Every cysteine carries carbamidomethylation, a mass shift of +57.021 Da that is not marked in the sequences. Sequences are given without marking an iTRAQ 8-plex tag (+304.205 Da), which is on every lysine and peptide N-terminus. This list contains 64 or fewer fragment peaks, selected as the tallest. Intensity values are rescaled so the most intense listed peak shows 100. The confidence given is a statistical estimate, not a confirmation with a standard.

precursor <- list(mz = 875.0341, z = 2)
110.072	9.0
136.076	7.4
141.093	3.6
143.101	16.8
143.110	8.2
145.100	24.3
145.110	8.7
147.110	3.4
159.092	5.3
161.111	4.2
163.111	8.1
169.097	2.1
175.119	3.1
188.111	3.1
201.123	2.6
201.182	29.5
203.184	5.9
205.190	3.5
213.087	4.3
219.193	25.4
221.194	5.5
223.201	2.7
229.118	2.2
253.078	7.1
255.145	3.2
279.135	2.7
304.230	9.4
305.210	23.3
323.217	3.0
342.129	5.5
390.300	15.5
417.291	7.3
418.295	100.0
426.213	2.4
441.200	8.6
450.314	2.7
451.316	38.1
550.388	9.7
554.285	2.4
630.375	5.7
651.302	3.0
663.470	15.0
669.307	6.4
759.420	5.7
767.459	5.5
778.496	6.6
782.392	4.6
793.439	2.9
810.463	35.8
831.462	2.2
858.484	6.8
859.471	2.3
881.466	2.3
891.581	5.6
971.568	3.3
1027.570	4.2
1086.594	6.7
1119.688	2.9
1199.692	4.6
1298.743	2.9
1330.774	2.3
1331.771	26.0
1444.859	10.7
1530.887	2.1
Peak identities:
internal EV-28: 201.123
internal PD: 213.087
internal EV: 229.118
intact tag: 305.210
internal PDE: 342.129
a1: 390.300
b1: 418.295
internal PDEV: 441.200
y1: 451.316
y2: 550.388
b3: 630.375
y3: 663.470
internal PDEVID: 669.307
b4: 759.420
y4: 778.496
b5: 858.484
y5: 891.581
b6: 971.568
b7: 1086.594
y7: 1119.688
b8: 1199.692
b9: 1298.743
y9: 1331.771
Best candidate: LPDEVIDLVK (near certain, 99%)
Calculated mass: 1748.0545 Da
Matched intensity: 51%
Bond coverage: 8 of 9
Organism: Penaeus vannamei
Neutral mass: 1748.054 Da
Order not shown by the fragments: P2-D3

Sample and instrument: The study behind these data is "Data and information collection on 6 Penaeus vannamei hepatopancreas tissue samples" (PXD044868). Origin (species): Penaeus vannamei. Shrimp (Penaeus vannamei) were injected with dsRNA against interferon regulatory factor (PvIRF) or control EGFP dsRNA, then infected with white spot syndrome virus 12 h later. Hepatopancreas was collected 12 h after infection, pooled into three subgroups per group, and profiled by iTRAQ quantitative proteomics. Sample conditions: material: hepatopancreas; treatment: white spot syndrome virus infection; time: 12 h post infection. Proteins were proteolysed with trypsin. Recorded on Q Exactive HF.